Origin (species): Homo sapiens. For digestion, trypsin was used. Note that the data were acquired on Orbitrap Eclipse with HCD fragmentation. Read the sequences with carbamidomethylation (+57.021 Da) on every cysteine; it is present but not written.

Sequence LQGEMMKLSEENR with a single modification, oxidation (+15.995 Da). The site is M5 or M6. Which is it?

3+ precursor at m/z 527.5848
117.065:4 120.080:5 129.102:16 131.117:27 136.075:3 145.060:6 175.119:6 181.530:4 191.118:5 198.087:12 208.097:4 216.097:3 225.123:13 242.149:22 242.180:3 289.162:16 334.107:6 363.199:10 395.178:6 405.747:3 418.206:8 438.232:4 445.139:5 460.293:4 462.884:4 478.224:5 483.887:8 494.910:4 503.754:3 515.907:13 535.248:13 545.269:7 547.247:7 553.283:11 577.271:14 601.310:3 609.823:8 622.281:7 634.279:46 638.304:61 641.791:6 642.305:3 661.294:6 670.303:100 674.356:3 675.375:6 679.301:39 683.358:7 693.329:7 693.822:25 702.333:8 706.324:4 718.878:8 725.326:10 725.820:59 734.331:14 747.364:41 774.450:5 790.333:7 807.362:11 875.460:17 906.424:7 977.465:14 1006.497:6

The site is M5: LQGEM(ox)MKLSEENR. With the modification on M5 there is a fit to y8++ at 503.754 and y8 at 1006.497; with it on M6 there is not.

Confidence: 0.98
Fragment ions:
* 670.303 = y11++
* 638.304 = y11-CH4SO++
* 725.820 = y12-NH3++
* 634.279 = y5
* 747.364 = y6
* 242.149 = b2
* 875.460 = y7
* 289.162 = y2
* 734.331 = y12++
* 577.271 = y9++
* 225.123 = b2-NH3
* 725.326 = y12-H2O++
* 418.206 = y3
* 702.333 = y12-CH4SO++
* 547.247 = y4
* 545.269 = y9-CH4SO++
* 175.119 = y1
* 641.791 = y10++
* 334.107 = int GEM(ox)
* 1006.497 = y8
* 661.294 = y11-H2O++
* 438.232 = y7++
* 503.754 = y8++
Apparently also in the isolation window: GSAFLKAVQGSGDTSR [z=3] - b2 145.060, b3 216.097, y3 363.199, y4 478.224, y5 535.248, y6 622.281, y7 679.301, b8 774.450, y8 807.362, y9 906.424, y10 977.465